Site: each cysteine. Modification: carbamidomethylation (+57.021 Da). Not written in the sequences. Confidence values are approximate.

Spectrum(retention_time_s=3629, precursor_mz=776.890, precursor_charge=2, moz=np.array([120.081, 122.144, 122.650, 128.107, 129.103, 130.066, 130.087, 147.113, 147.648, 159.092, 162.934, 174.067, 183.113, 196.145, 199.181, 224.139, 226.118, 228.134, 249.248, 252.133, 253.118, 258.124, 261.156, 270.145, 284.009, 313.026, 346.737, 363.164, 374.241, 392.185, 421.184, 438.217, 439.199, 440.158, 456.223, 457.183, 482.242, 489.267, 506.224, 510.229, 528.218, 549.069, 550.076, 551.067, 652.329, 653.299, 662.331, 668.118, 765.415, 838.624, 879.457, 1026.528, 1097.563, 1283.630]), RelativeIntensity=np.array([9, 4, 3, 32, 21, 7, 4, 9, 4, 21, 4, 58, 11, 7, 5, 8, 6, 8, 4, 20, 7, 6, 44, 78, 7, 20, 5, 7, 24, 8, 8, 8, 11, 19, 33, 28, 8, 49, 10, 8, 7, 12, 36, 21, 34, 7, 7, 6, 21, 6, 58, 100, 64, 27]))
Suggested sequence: (+42.01)-LNWAFNLYDINK
Confidence: low
Competing matches: (+42.01)-LNWAFNLYDLNK [low]
Measured neutral mass: 1551.765 Da
Interpreted peaks (top candidate): y1 = 147.113, y2 = 261.156, y3 = 374.241, y4 = 489.267, y5 = 652.329, y6 = 765.415, y7 = 879.457, y8 = 1026.528, y9 = 1097.563, y10 = 1283.630, b2 = 270.145, b3 = 456.223, y1-H2O = 129.103, y1-NH3 = 130.087, b2-H2O = 252.133, b2-NH3 = 253.118, b3-H2O = 438.217, b3-NH3 = 439.199, b4-NH3 = 510.229, a1 = 128.107, internal NL = 228.134, internal WA = 258.124, internal LYD = 392.185, internal NLYD = 506.224, immonium F = 120.081, immonium W = 159.092

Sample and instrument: Taxon: Homo sapiens. Protein digestion was performed with trypsin. Fragmentation = HCD.